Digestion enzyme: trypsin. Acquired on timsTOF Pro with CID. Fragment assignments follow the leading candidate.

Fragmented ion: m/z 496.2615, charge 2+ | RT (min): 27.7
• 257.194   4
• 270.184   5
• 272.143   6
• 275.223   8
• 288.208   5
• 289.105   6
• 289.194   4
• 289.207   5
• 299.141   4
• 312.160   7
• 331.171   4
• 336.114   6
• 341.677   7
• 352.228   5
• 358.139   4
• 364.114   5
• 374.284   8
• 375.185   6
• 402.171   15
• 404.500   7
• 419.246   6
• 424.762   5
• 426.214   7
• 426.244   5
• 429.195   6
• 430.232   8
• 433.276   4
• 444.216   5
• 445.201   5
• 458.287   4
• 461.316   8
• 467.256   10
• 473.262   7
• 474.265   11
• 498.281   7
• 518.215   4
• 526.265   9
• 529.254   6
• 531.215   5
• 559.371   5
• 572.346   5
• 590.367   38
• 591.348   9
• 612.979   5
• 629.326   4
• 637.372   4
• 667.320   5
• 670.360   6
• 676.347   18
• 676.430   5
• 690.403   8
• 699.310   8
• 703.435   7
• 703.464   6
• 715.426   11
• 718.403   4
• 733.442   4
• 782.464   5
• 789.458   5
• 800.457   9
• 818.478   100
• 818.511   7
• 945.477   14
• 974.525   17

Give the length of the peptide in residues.
Number of residues: 8.

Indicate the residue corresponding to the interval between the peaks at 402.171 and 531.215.
Subtraction gives 129.044, which matches the residue mass of glutamate (E) (129.043).

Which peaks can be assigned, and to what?
y3 (374.284), y4 (461.316), y5 (590.367), y6 (703.435), y6++ (352.228), y7 (818.478), b3 (402.171), b4 (531.215), y5-H2O (572.346), y7-H2O (800.457), b6-H2O (699.310), int. DLES (445.201)

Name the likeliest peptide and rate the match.
(ac)-MDLESVKK
ID confidence: 95%

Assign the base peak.
The ion observed at m/z 818.478 is y7. It represents the last 7 residues (DLESVKK), charge 1+.

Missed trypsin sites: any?
The count is 1, after K7.